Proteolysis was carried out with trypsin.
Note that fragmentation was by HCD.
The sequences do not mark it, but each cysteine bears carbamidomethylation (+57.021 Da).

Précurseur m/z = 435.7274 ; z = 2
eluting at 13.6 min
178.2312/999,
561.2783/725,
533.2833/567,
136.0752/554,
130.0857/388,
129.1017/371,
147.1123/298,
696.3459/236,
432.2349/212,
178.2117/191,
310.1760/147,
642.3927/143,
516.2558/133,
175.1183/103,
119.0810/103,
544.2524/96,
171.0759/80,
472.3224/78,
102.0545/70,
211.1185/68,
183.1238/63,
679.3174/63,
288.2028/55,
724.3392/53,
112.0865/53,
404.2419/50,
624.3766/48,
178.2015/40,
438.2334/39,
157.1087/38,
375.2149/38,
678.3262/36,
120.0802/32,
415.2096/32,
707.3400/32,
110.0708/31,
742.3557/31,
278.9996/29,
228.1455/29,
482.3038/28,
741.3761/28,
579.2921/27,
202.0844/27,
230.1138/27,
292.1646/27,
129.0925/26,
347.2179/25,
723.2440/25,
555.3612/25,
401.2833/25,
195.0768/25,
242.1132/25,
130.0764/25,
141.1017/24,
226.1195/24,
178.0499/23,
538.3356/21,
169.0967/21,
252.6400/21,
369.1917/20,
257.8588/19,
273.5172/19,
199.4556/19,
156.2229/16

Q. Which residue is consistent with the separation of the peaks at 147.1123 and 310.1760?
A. Observed difference: 163.0637. Matching residue: tyrosine (Y). Residue mass: 163.0633.

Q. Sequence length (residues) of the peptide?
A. A total of 7 residues.

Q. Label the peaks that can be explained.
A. 147.1123 [y1 +K], 310.1760 [y2 +Y], 228.1455 [b2 +RA], 375.2149 [b3 +F], 432.2349 [b4 +G], 561.2783 [b5 +E], 724.3392 [b6 +Y], 129.1017 [y1-H2O], 130.0857 [y1-NH3], 292.1646 [y2-H2O], 211.1185 [b2-NH3], 415.2096 [b4-NH3], 544.2524 [b5-NH3], 347.2179 [a3], 404.2419 [a4], 533.2833 [a5], 696.3459 [a6], 102.0545 [imm(E)], 112.0865 [imm(R-NH3)], 120.0802 [imm(F)], 136.0752 [imm(Y)]

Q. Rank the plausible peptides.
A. RAFGEYK (confidence 0.99)

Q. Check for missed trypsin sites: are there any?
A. Yes, 1; the enzyme did not cut after R1.

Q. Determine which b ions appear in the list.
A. b2, b3, b4, b5 and b6.